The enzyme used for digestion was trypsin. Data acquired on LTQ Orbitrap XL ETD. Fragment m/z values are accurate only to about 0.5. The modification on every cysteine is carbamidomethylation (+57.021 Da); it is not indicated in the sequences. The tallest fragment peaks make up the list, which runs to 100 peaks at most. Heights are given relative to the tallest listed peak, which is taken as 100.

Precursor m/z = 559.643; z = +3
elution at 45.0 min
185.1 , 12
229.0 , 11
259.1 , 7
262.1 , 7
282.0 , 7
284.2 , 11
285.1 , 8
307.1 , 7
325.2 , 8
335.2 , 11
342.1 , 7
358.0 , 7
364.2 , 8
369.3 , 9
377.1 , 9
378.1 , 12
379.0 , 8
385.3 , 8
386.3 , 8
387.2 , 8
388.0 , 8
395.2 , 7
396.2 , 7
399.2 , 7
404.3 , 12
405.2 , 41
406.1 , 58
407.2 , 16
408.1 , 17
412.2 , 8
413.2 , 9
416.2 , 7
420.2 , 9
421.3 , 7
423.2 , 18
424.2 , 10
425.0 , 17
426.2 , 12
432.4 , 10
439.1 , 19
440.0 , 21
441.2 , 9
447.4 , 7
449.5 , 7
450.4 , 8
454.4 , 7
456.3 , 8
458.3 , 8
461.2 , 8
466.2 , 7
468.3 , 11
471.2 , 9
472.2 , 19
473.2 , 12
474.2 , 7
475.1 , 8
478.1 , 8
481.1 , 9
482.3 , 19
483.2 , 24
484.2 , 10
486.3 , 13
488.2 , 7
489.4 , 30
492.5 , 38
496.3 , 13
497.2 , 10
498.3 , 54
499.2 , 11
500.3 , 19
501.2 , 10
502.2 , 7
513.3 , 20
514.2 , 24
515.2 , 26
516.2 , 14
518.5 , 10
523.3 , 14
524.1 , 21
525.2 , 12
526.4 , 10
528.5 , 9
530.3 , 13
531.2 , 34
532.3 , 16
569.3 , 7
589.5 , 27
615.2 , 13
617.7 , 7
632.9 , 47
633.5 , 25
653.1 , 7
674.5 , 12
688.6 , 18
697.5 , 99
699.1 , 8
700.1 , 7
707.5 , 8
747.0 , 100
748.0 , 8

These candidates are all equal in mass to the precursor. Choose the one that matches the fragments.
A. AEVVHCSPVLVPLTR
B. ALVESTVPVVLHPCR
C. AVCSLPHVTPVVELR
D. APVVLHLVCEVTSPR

ALVESTVPVVLHPCR, option B. b and y ions matched: 4 for A, 16 for B, 8 for C and 5 for D.

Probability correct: 0.99
Ion assignments: 335.2 = y2; 569.3 = y4; 489.4 = y8(2+); 589.5 = y10(2+); 632.9 = y11(2+); 697.5 = y12(2+); 747.0 = y13(2+); 185.1 = b2; 284.2 = b3; 413.2 = b4; 500.3 = b5; 498.3 = b10(2+); 395.2 = b4-H2O; 482.3 = b5-H2O